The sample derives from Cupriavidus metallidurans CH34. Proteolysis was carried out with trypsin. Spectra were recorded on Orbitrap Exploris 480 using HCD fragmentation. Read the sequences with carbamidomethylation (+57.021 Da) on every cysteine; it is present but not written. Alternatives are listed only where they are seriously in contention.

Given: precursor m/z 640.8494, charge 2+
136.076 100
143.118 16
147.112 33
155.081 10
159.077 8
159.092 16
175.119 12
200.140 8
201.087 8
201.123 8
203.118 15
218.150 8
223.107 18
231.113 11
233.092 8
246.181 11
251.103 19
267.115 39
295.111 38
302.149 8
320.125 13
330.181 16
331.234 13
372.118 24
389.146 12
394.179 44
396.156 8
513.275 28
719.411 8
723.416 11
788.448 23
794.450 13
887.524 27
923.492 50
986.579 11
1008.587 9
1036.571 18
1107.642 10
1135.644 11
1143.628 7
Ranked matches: {"M[Oxidation]FVVGEASILAK": "99%"}
Theoretical neutral mass: 1279.6846 Da
Mass error: -0.3 ppm
Cleavages seen: 6 of 11
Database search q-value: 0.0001
From protein: Methionine aminopeptidase (map, Q1LNF9)
Location: 117-128
Protein's organism: Cupriavidus metallidurans
Order not fixed by the main ion series: M1-F2, G5-I9
Assigned peaks: 147.11 -> y1, 218.15 -> y2, 331.23 -> y3, 788.45 -> y8, 887.52 -> y9, 986.58 -> y10, 295.11 -> b2, 394.18 -> b3, 200.14 -> y2-H2O, 201.12 -> y2-NH3, 231.11 -> b2-CH4SO, 330.18 -> b3-CH4SO, 267.12 -> a2